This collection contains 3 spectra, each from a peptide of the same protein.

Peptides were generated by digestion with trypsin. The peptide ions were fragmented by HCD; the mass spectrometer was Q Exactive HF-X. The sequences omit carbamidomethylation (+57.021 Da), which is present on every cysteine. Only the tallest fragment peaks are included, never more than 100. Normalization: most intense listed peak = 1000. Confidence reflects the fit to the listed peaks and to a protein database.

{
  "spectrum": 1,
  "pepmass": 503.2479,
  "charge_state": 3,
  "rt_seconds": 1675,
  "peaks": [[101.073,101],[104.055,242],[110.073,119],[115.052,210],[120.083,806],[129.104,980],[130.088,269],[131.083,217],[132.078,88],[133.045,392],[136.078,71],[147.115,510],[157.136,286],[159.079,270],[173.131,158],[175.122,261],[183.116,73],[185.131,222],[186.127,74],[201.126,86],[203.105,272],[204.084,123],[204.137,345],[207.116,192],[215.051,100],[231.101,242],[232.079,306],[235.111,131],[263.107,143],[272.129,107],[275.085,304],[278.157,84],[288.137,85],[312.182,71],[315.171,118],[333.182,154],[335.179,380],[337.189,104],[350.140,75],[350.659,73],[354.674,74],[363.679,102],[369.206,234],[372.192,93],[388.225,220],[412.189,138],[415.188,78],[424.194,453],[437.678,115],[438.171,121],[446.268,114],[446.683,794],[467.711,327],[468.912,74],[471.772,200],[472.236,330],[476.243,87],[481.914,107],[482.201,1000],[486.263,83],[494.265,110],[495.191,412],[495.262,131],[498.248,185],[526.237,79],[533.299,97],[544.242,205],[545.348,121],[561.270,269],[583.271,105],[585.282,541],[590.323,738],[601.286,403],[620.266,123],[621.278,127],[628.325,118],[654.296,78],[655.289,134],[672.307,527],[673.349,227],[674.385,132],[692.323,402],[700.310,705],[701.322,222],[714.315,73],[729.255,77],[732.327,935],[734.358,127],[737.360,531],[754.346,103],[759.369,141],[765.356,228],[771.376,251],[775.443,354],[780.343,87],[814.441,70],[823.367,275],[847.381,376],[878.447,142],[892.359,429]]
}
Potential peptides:
#1 KNEGDQVM[Oxidation]GSLEGK (prob. 0.99)
Fragment annotation: 129.104 [y1-H2O+] | 590.323 [y6+] | 737.360 [y7+] | 672.307 [b6+] | 147.115 [y1+] | 204.137 [y2+] | 130.088 [y1-NH3+] | 771.376 [b7+] | 104.055 [Imm-M] | 544.242 [b5+] | 333.182 [y3+] | 412.189 [b4-NH3+] | 315.171 [y3-H2O+] | 446.268 [y4+] | 481.914 [precursor-CH4SO+++] | 754.346 [b7-NH3+] | 101.073 [Imm-Q] | 533.299 [y5+] | 372.192 [b3+] | 526.237 [b5-H2O+] | 654.296 [b6-H2O+] | 186.127 [y2-H2O+]

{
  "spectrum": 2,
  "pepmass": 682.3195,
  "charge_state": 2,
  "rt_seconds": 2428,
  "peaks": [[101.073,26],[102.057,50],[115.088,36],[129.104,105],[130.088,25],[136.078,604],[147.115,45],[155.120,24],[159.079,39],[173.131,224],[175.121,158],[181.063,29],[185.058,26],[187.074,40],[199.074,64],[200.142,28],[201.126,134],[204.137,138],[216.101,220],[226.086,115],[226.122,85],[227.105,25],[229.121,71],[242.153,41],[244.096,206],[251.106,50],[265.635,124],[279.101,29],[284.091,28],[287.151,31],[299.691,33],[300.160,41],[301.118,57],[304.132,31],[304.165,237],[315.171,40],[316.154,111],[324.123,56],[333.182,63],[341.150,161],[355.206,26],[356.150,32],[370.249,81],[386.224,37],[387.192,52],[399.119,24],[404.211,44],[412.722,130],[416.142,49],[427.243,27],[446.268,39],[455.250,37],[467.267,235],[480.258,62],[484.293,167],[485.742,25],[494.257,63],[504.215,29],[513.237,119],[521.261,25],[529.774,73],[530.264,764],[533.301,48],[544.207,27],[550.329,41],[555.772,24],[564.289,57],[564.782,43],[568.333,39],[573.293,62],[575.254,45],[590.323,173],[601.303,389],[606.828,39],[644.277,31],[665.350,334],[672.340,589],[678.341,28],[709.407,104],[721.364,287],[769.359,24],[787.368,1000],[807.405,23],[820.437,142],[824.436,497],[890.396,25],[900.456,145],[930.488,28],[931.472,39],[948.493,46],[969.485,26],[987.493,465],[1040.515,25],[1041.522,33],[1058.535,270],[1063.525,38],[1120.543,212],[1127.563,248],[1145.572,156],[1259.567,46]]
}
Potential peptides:
#1 NEGDQVMGSLEGK (prob. 0.99)
Fragment annotation: 721.364 [y7+] | 216.101 [a2+] | 1120.543 [y11+] | 244.096 [b2+] | 590.323 [y6+] | 820.437 [y8+] | 204.137 [y2+] | 226.086 [b2-H2O+] | 316.154 [y3-NH3+] | 129.104 [y1-H2O+] | 333.182 [y3+] | 573.293 [y6-NH3+] | 301.118 [b3+] | 102.057 [Imm-E] | 416.142 [b4+] | 533.301 [y5+] | 948.493 [y9+] | 147.115 [y1+] | 315.171 [y3-H2O+] | 931.472 [y9-NH3+] | 446.268 [y4+] | 1063.525 [y10+] | 287.151 [y6-NH3++] | 284.091 [b3-NH3+] | 930.488 [y9-H2O+] | 544.207 [b5+] | 101.073 [Imm-Q] | 130.088 [y1-NH3+] | 399.119 [b4-NH3+]

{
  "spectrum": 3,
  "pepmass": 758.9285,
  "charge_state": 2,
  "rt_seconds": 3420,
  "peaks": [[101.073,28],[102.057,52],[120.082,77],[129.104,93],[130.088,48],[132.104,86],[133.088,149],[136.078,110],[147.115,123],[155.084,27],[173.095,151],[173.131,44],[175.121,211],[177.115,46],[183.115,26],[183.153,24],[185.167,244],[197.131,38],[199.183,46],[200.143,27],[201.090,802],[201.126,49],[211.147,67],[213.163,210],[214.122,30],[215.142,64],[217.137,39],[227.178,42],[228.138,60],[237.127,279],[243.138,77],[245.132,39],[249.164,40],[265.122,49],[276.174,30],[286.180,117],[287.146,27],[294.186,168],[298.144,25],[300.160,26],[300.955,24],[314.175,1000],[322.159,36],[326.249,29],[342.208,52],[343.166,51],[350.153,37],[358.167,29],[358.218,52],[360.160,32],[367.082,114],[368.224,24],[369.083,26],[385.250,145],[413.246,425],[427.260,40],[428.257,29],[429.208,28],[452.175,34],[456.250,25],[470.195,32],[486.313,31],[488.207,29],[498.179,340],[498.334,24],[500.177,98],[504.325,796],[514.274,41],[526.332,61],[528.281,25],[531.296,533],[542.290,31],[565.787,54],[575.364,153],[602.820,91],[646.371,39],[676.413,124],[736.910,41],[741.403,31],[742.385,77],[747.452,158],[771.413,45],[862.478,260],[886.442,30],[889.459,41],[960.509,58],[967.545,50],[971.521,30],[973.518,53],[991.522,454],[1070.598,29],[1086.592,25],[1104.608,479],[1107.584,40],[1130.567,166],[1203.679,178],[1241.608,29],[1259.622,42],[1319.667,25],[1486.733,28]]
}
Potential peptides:
#1 AEIVIEDATAPLFK (prob. 0.99)
Fragment annotation: 314.175 [b3+] | 201.090 [b2+] | 504.325 [y4+] | 1104.608 [y10+] | 991.522 [y9+] | 413.246 [b4+] | 862.478 [y8+] | 185.167 [int IV-CO] | 213.163 [int IV] | 1203.679 [y11+] | 294.186 [y2+] | 747.452 [y7+] | 575.364 [y5+] | 173.095 [a2+] | 385.250 [a4+] | 676.413 [y6+] | 147.115 [y1+] | 286.180 [a3+] | 129.104 [y1-H2O+] | 243.138 [int EI] | 120.082 [Imm-F] | 211.147 [int PL] | 215.142 [int EI-CO] | 526.332 [b5+] | 973.518 [y9-H2O+] | 102.057 [Imm-E] | 342.208 [int EIV] | 358.218 [int PLF] | 130.088 [y1-NH3+] | 486.313 [y4-H2O+] | 276.174 [y2-H2O+] | 326.249 [int IVI] | 358.167 [int IED] | 1086.592 [y10-H2O+] | 183.153 [int PL-CO] | 498.334 [a5+]

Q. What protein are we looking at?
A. GMP synthase [glutamine-hydrolyzing] (guaA, A0A5F0MV55, Carnobacterium divergens).

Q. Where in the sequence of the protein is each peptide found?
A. AEIVIEDATAPLFK (108-121), KNEGDQVMGSLEGK (257-270), NEGDQVMGSLEGK (258-270).

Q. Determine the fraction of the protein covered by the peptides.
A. Coverage 5% (28/512 residues).